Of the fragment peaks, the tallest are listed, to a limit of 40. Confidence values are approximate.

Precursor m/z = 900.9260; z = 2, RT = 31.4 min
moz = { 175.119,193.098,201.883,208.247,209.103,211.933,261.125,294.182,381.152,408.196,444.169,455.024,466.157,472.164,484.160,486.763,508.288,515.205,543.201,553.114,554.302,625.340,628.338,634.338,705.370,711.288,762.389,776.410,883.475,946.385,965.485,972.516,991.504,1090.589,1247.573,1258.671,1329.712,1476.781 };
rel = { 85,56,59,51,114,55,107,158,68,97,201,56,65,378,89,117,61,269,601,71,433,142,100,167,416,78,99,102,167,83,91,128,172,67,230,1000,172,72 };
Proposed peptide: SSC[Carbamidomethyl]HAPAVTQHAPYFK
Confidence: 99%
Modified residues: carbamidomethylation on C3 | Elemental formula: C80H117N23O23S | Calculated mass: 1799.8413 Da | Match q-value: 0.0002 | From protein: Thioredoxin-dependent peroxide reductase, mitochondrial (PRDX3, P30048) | Residues: 58-73 | Precursor neutral mass: 1799.837 Da | Termini: one end was not made by the enzyme | Residues the ladder does not order: S1-H4, P6-A7, T9-Q10, P13-Y14, F15-K16
Annotated peaks:
internal-HA: 209.103
internal-PY: 261.125
y2: 294.182
internal-PYF: 408.196
a4: 444.169
b4: 472.164
a5: 515.205
b5: 543.201
y4: 554.302
y5: 625.340
internal-PAVTQH: 634.338
b7: 711.288
y6: 762.389
y8: 991.504
y9: 1090.589
b12: 1247.573
y11: 1258.671
y12: 1329.712

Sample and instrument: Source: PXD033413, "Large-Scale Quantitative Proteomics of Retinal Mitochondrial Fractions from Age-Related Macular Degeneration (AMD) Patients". The sample analysed here came from Homo sapiens. The sample was digested using trypsin. Note that the instrument was Orbitrap Fusion Lumos.